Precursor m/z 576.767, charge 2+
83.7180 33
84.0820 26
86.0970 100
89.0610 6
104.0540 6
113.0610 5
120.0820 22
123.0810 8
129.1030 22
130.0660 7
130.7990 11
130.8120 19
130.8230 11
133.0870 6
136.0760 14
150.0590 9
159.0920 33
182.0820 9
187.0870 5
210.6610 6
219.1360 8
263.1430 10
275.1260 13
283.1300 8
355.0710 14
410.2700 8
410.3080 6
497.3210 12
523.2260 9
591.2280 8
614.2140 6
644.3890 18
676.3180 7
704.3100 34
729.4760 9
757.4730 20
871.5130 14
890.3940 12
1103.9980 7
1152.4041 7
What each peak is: {"y1 +M": 150.0590, "y2 +I": 263.1430, "b2 +HH": 275.1260, "b5 +SND": 591.2280, "b6 +I": 704.3100, "b7 +W": 890.3940, "a6": 676.3180, "immonium L/I": 86.0970, "immonium M": 104.0540, "immonium W": 159.0920}
Ranked matches:
1. HHSNDIWIM (0.99)
PTMs: none; Elemental formula: C51H73N15O14S; Matched intensity: 39%; Bond coverage: 5 of 8; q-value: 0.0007; Source protein: Purine nucleoside phosphorylase LACC1 (LACC1, Q8IV20); Precursor neutral mass: 1151.519 Da; Stretches of unproven order: S3-D5

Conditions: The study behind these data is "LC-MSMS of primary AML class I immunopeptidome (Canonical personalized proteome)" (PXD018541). Sample: Homo sapiens. There was no protease digestion in this experiment. The instrument used was Q Exactive HF.